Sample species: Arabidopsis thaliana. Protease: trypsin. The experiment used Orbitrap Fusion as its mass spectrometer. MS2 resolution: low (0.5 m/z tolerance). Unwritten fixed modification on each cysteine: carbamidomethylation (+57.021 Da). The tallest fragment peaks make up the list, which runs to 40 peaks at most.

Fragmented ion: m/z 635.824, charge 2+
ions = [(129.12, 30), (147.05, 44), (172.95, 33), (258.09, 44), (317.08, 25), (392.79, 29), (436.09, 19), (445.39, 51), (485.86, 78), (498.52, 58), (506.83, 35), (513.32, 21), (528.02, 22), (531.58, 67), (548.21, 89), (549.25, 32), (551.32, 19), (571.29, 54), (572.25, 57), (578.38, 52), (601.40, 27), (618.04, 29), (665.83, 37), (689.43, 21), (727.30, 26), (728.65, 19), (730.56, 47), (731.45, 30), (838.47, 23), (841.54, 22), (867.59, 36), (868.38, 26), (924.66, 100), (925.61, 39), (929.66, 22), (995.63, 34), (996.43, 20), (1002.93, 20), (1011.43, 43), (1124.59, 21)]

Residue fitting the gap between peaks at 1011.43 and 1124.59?
The spacing comes out at 113.16. That corresponds to leucine or isoleucine (L/I), residue mass 113.08.

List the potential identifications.
SSTAGHEGVQGLK [confident, 99%]

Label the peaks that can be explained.
* 129.12 = y1-18
* 147.05 = y1 or a2
* 258.09 = b3-18
* 317.08 = y3
* 445.39 = y4
* 498.52 = y10^2
* 513.32 = a6
* 601.40 = y6
* 727.30 = b8
* 730.56 = y7
* 867.59 = y8
* 924.66 = y9
* 925.61 = y9 13C
* 995.63 = y10
* 996.43 = y10 13C
* 1011.43 = b11
* 1124.59 = b12

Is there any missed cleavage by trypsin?
Count: 0.

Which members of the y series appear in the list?
y3, y4, y6, y7, y8, y9 and y10.

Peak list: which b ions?
b8, b11 and b12.

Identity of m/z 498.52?
m/z 498.52 represents y10^2, namely the last 10 residues (AGHEGVQGLK), charge 2+.